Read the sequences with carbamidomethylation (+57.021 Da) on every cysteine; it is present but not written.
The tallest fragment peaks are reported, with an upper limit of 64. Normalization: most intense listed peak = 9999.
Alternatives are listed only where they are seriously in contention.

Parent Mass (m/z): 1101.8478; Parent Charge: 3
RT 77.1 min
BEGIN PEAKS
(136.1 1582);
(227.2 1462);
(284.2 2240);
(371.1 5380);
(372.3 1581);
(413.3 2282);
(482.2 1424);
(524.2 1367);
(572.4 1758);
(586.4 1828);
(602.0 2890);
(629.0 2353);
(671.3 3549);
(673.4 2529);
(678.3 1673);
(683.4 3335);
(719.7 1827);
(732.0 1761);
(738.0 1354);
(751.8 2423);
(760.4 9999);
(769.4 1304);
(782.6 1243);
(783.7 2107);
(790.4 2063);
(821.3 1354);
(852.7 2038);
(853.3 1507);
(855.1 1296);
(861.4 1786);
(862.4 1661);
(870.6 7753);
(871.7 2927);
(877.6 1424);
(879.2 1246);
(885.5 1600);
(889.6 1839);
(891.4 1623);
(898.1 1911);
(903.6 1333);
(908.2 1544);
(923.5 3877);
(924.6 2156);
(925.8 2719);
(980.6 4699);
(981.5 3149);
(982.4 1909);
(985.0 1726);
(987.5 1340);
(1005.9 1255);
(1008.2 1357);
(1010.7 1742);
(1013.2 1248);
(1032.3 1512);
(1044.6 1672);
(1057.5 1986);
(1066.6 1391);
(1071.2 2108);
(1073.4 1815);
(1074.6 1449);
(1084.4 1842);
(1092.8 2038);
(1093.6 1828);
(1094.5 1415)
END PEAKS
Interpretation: WGM(ox)SDKVGPVEYAQPEGESFLGYSSSQPVR
Estimated probability: 0.90
Runners-up: none in contention
Elemental formula: C146H215N37O49S
Monoisotopic mass: 3302.5190 Da
Precursor error: +0.8 ppm
Matched intensity: 39%
Observed mass: 3302.522 Da
Residues whose order the peaks leave open: W1-V10, A13-Q14, P15-F20, S26-Q27, P28-R30
Annotation:
760.4,y7
870.6,y16++
371.1,y3
980.6,y9
923.5,y8
683.4,b12++
981.5,y9 13C
602.0,b11++
673.4,y6
586.4,y5
1093.6,y10
1073.4,b10
136.1,imm Y
372.3,y3 13C
1074.6,b10 13C
1094.5,y10 13C

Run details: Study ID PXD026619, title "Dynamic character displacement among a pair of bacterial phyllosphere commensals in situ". Species listed for the study: Rhizobium sp. Leaf68 and Sphingomonas sp. Leaf257. The enzyme used for digestion was trypsin. Precursors were fragmented using HCD; instrument: Orbitrap Fusion. Low-resolution MS/MS; allow 0.5 m/z on fragment masses.